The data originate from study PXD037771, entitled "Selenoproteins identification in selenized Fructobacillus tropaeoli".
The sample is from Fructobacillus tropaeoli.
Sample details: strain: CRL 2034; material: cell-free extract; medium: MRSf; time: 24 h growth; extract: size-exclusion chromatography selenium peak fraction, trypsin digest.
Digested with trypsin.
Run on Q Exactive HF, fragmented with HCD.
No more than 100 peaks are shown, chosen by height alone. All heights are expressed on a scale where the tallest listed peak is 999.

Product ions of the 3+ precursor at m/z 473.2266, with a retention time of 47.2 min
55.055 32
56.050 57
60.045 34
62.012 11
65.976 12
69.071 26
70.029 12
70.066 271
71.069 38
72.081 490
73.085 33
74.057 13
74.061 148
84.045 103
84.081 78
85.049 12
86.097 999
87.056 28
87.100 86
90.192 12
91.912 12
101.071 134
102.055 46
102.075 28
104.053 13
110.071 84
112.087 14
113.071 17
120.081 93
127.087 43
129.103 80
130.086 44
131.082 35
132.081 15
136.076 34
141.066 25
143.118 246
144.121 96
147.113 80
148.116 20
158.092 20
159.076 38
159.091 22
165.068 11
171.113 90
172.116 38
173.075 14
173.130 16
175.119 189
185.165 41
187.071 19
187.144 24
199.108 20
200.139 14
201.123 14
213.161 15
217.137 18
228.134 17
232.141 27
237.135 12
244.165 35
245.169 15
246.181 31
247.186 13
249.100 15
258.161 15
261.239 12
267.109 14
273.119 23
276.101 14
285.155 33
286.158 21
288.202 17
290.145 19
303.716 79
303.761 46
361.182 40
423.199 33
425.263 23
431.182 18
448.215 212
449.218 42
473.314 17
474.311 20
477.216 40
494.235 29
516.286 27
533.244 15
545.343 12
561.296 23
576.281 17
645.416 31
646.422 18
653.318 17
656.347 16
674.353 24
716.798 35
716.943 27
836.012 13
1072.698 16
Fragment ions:
175.12	y1 +R
290.15	y2 +D
361.18	y3 +A
448.22	y4 +S
561.30	y5 +L
187.07	b2 +AD
423.20	b4 +VH
494.24	b5 +A
158.09	y1-NH3
273.12	y2-NH3
159.08	a2
173.13	internal LS-CO
201.12	internal LS
237.14	internal VH
60.05	imm. S
72.08	imm. V
74.06	imm. T
86.10	imm. L/I
110.07	imm. H
112.09	imm. R-NH3
120.08	imm. F
73.09	imm. V iso1
87.10	imm. L/I iso1
449.22	y4 iso1
Suggested sequence: ADVHAFDTLSADR
Chance of being right: 99%
Other possibilities: none in contention
Modifications: none
Mass error: -3.8 ppm
Intensity explained: 49%
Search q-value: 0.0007
Measured neutral mass: 1416.658 Da
Order not shown by the fragments: A1-D2, V3-H4, F6-T8